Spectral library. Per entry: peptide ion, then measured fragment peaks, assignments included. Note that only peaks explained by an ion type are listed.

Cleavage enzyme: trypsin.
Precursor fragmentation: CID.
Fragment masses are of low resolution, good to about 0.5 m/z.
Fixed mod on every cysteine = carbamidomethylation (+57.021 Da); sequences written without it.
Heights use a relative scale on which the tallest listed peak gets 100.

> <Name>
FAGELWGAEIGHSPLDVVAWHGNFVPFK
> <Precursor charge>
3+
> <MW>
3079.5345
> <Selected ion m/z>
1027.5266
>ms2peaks
391.2, int 19 <y3>
704.4, int 8 <b6>
774.5, int 13 <b15-H2O^2 or y21^3>
808.6, int 21 <y7>
841.1, int 10 <b16^2>
863.7, int 14 <y15^2>
890.8, int 16 <b17^2>
945.5, int 23 <y8>
946.5, int 17 <y8 iso1>
1060.8, int 19 <y19^2>
1131.6, int 18 <y9 or b11>
1189.5, int 86 <y22^2>
1202.7, int 19 <y10>
1203.7, int 16 <y10 iso1>
1282.6, int 42 <y23^2>
1301.7, int 12 <y11>
1302.8, int 11 <y11 iso1>
1346.0, int 100 <b25^2>
1468.0, int 8 <b27^2>
Match probability: 90%

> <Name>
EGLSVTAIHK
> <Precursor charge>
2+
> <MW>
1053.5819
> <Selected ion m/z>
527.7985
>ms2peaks
169.1, int 2 <b2-H2O>
187.1, int 4 <b2>
266.3, int 6 <y2-H2O>
282.3, int 5 <b3-H2O>
284.2, int 10 <y2>
300.1, int 3 <b3>
369.3, int 16 <b4-H2O or y7-H2O^2>
378.4, int 12 <y7^2>
397.3, int 8 <y3>
398.3, int 2 <y3 iso1>
434.9, int 11 <y8^2>
450.2, int 25 <y4-H2O>
551.3, int 13 <y5-H2O>
569.3, int 100 <y5>
570.4, int 17 <y5 iso1>
640.4, int 6 <b7-H2O>
650.4, int 4 <y6-H2O>
668.5, int 26 <y6>
669.5, int 5 <y6 iso1>
737.5, int 4 <y7-H2O>
753.4, int 5 <b8-H2O>
755.5, int 34 <y7>
756.5, int 9 <y7 iso1>
868.6, int 2 <y8>
890.5, int 14 <b9-H2O>
891.5, int 3 <b9-H2O iso1>
908.5, int 6 <b9>
Match probability: 99%